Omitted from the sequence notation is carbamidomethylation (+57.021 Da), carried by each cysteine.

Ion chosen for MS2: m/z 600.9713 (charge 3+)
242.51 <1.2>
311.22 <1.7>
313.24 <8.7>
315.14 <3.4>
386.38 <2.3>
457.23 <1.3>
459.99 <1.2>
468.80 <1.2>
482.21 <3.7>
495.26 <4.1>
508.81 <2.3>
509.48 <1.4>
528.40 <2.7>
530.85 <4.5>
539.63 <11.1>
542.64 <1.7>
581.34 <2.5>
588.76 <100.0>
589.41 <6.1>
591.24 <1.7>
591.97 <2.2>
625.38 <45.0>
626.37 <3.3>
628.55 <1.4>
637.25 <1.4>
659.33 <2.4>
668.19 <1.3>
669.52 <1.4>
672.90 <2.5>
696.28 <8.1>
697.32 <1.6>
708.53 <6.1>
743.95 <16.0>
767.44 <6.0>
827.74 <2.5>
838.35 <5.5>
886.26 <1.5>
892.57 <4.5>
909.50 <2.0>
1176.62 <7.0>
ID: GRT[Phospho]TAEPVAAAAPAAAPAK, 90% or GRTT[Phospho]AEPVAAAAPAAAPAK, 10%
Positional isomers that this scan does not fully resolve.
PTMs: phosphorylation on T3 | Molecular formula: C74H126N23O27P | Monoisotopic mass: 1799.8931 Da | Mass error: -0.6 ppm | Share of listed intensity explained: 84% | Observed mass: 1799.892 Da
Annotation (first sequence): [(588.76, "b12²⁺"), (625.38, "y7"), (743.95, "b16²⁺"), (539.63, "b12-H3PO4²⁺"), (313.24, "y7²⁺"), (696.28, "b6 or y8"), (1176.62, "b12"), (708.53, "b15²⁺"), (767.44, "y9"), (838.35, "y10"), (482.21, "b9²⁺"), (315.14, "y3"), (626.37, "y7 M+1"), (528.40, "y6"), (672.90, "b14²⁺"), (659.33, "b15-H3PO4²⁺"), (508.81, "b10-H2O²⁺"), (386.38, "y4"), (909.50, "y11")]

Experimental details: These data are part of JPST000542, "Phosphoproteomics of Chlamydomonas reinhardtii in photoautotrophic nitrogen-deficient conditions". Phosphopeptide-enriched digests of Chlamydomonas cells analysed by LC-MS/MS on an LTQ Orbitrap. Experimental condition: organism: Chlamydomonas reinhardtii; material: cells; medium: photoautotrophic, nitrogen-deficient, air with 5% CO2. Proteins were cut into peptides with trypsin. MS used: LTQ Orbitrap. Fragments were measured at unit resolution, so match them within 0.5 m/z.